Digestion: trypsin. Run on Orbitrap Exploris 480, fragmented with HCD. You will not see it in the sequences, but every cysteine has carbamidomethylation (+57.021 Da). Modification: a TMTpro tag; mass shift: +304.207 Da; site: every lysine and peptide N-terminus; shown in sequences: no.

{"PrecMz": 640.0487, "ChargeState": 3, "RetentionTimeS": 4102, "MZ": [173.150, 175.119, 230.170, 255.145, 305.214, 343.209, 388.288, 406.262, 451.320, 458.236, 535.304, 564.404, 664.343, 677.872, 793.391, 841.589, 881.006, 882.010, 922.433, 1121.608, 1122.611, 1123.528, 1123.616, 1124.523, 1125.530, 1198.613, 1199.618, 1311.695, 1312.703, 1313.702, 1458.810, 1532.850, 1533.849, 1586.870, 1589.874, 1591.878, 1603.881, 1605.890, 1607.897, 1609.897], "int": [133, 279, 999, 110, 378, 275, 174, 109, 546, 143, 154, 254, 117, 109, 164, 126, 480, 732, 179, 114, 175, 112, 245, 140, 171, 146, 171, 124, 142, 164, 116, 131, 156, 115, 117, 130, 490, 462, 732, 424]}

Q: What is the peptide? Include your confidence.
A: TEEEEKIK (99%)

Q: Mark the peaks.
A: 451.320 y1, 305.214 intact tag, 564.404 y2, 922.433 b5, 793.391 b4, 535.304 b2, 664.343 b3, 406.262 b1, 677.872 b6^2

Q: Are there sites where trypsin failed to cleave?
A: The number of missed sites is 1: after K6.